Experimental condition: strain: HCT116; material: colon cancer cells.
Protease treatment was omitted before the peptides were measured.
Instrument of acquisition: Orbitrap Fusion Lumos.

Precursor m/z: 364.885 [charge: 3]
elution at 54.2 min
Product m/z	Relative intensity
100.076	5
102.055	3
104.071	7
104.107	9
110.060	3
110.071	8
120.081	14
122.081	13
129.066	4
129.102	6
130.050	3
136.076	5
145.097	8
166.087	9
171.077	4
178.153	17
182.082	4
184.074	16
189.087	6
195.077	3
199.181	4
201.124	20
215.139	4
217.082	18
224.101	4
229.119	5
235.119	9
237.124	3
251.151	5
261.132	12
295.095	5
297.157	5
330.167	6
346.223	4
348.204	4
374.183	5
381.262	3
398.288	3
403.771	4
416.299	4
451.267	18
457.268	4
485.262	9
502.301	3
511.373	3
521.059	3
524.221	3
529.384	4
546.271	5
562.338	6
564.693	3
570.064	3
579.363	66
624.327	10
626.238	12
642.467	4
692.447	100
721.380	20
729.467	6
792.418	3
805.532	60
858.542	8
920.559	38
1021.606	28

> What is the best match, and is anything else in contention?
ATDLLKRLY [very high]

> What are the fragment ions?
  136.076 imm(Y)
  145.097 a2+
  182.082 y1+
  189.087 internal TD-CO
  201.124 internal DL-CO
  217.082 internal TD
  229.119 internal DL
  330.167 internal TDL
  398.288 internal LKR
  451.267 y3+
  502.301 y8-H2O++
  511.373 internal LLKR
  562.338 y4-NH3+
  579.363 y4+
  692.447 y5+
  805.532 y6+
  920.559 y7+
  1021.606 y8+

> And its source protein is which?
Ubiquinone biosynthesis monooxygenase COQ6, mitochondrial (COQ6, Q9Y2Z9), residues 426 to 434.

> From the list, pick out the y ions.
y1, y3, y4, y5, y6, y7 and y8.

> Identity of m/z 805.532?
The peak at m/z 805.532 comes from y6+, that is, the last 6 residues (LLKRLY), charge 1+.